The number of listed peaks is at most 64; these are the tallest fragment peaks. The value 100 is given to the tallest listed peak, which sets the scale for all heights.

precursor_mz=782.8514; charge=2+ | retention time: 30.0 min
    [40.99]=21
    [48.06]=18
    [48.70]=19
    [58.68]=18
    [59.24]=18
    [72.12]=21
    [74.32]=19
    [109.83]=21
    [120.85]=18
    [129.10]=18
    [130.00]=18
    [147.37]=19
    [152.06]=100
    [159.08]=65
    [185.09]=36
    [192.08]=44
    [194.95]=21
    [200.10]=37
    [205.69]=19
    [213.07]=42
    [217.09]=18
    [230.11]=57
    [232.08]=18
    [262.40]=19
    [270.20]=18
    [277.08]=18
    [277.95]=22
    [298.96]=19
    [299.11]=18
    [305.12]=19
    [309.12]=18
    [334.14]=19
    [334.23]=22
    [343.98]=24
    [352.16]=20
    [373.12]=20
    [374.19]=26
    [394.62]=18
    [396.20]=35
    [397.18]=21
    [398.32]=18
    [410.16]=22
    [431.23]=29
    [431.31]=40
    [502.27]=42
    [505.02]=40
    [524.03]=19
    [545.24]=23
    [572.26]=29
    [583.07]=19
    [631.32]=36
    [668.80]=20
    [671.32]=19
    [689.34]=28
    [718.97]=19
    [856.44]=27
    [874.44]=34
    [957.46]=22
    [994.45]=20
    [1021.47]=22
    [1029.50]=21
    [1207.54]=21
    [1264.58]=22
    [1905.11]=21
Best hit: SAAAGGEM(+15.99)SVGEAQQR [near certain, 98%]
Mods: oxidation on M8
Formula: C60H101N21O26S
Precursor error: -4.1 ppm
Bond coverage: 9 of 15
Protein: Uncharacterized protein (CHLRE_03g172950v5, A0A2K3DX78)
Protein positions: 18-33
Taxon: Chlamydomonas reinhardtii
Residues whose order the peaks leave open: S1-A2, G6-E7, S9-G11, Q14-R16
Peak labels: 159.08 -> b2 | 230.11 -> b3 | 502.27 -> y4 | 200.10 -> int AAG | 631.32 -> y5 | 874.44 -> y8 | 431.23 -> y3 | 856.44 -> y8-H2O | 1021.47 -> y9 | 1264.58 -> y12 | 397.18 -> b6-H2O | 1207.54 -> y11 | 671.32 -> y6-NH3

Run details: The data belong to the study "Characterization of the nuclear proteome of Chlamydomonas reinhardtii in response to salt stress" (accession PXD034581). The biological material was derived from Chlamydomonas reinhardtii. Experimental condition: strain: CC-503 cw92 mt+; material: cells; extract: nuclear proteins; medium: TAP medium; time: 24 h. Digestion: trypsin. Spectra from maXis.